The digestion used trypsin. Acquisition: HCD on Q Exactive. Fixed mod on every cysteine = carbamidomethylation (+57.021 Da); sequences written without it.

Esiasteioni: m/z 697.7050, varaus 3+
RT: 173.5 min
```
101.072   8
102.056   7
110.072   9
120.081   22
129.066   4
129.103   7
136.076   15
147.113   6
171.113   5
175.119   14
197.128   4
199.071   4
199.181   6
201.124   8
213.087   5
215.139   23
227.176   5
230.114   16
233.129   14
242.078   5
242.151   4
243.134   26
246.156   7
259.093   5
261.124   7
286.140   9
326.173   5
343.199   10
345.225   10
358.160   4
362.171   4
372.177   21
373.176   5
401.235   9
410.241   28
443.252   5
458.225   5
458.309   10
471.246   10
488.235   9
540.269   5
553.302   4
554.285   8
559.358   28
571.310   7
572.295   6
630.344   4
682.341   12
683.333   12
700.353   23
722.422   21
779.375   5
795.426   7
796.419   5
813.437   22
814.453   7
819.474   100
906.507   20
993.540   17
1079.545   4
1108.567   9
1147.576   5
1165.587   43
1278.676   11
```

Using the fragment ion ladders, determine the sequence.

Converting the precursor at m/z 697.7050 (3+) to neutral mass gives 2090.093 Da.

The y-ion series, read from the C-terminus, with a start of 19.018 (water plus a proton):
y1 175.119: +156.101 = R
y2 246.156: +71.037 = A
y3 345.225: +99.069 = V
y4 458.309: +113.084 = L/I
y5 559.358: +101.049 = T
y6 722.422: +163.064 = Y
y7 819.474: +97.052 = P
y8 906.507: +87.033 = S
y9 993.540: +87.033 = S
y10 1108.567: +115.027 = D
y11 1165.587: +57.020 = G
y12 1278.676: +113.089 = L/I
Mass difference, last y ion to MH+: 812.42 = residues left unassigned

Reading from the N-terminal end, the b series starts at a proton (1.007):
b2 243.134: +242.127 = possibly E + L/I, or K + N
b3 372.177: +129.043 = E
b4 471.246: +99.069 = V
b5 572.295: +101.049 = T
b6 700.353: +128.058 = Q
b7 813.437: +113.084 = L/I

Together the steps give [242.127 Da]EVTQLLGDSSPYTLVAR, with each open stretch written as its mass. Any L could be I.

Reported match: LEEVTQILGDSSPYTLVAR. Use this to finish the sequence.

The gap of 242.127 is LE, calculated 242.127.
The peptide's calculated mass is 2090.090 Da.

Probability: 99%
Fragment annotation: y7 (819.474); y11 (1165.587); y5 (559.358); y7++ (410.241); b2 (243.134); a2 (215.139); b6 (700.353); b7 (813.437); y6 (722.422); b3 (372.177); y8 (906.507); y9 (993.540); internal-TQ (230.114); imm Y (136.076); internal-PY-CO (233.129); y1 (175.119); b6-H2O (682.341); y12 (1278.676); internal-TQI (343.199); y4 (458.309); y3 (345.225); b4 (471.246); internal-LGD (286.140); y7-H2O++ (401.235); y10 (1108.567); imm Q (101.072); internal-VT (201.124); b5-H2O (554.285); y2 (246.156); b7-H2O (795.426); internal-PY (261.124); imm E (102.056); internal-IL-CO (199.181); b5 (572.295); internal-LG (171.113); y11-H2O (1147.576); internal-IL (227.176); a4 (443.252); internal-EE (259.093); internal-EVTQ (458.225); internal-PYT (362.171); internal-EEV (358.160); internal-QI (242.151)